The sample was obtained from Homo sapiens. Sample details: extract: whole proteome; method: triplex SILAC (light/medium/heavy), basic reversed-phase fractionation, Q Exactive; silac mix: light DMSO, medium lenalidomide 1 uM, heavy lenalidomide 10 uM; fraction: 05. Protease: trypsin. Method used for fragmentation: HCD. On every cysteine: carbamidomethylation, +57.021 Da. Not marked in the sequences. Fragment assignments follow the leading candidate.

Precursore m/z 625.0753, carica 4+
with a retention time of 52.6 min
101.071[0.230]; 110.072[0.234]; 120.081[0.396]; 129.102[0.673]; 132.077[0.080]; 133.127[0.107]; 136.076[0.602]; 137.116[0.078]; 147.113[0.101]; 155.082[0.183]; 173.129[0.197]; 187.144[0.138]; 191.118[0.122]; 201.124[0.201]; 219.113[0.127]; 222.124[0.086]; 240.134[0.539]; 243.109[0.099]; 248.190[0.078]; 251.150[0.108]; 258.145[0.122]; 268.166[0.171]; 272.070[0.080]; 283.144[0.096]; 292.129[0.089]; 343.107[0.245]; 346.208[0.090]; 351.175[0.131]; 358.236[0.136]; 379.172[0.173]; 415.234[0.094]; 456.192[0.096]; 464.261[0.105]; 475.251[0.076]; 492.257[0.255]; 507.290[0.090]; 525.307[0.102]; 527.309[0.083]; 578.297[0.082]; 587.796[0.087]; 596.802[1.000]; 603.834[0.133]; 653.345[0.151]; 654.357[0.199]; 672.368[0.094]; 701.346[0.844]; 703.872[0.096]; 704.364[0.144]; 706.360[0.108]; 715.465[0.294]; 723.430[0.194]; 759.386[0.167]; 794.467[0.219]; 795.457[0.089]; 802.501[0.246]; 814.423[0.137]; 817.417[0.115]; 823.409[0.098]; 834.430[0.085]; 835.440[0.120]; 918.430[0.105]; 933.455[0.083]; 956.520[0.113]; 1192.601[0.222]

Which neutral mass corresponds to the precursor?
2496.272 Da, where the mass equals 4 times (m/z − 1.00728).

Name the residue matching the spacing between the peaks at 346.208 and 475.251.
Subtraction gives 129.043, which matches the residue mass of glutamate (E) (129.043).

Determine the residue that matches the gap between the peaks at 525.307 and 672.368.
Between the peaks lies a gap of 147.061, matching phenylalanine (F), for which the residue mass is 147.068.

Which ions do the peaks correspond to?
y1+ +K = 147.113 | y3+ +AQ = 346.208 | y4+ +E = 475.251 | y6+ +PE = 701.346 | y6++ = 351.175 | y7+ +I = 814.423 | y13++ = 703.872 | b2+ +EK = 258.145 | b5+ +PGI = 525.307 | b6+ +F = 672.368 | b7+ +Y = 835.440 | b10+ +QQT = 1192.601 | b10++ = 596.802 | b11++ +L = 653.345 | y1-H2O+ = 129.102 | y14-NH3++ = 759.386 | y15-NH3++ = 823.409 | b2-H2O+ = 240.134 | b5-H2O+ = 507.290 | b6-H2O+ = 654.357 | b7-H2O+ = 817.417 | b10-H2O++ = 587.796 | internal PG = 155.082 | internal HI = 251.150 | internal PGI = 268.166 | internal YQ = 292.129 | internal PGSH = 379.172 | internal PGIF = 415.234 | internal PGSHI = 492.257 | internal PGIFY = 578.297 | internal PGIFYQ = 706.360 | imm. Q = 101.071 | imm. H = 110.072 | imm. F = 120.081 | imm. Y = 136.076

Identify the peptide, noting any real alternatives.
EKPGIFYQQTLPGSHIPEEAQK, 0.99

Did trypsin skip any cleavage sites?
Missed cleavages: none.

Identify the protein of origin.
Centrosome-associated protein ALMS1 (ALMS1, Q8TCU4), residues 1196 to 1217.

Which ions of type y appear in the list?
y1, y3, y4, y6, y7 and y13.

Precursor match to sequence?
Theory gives m/z 625.0735; the error is then +2.9 ppm.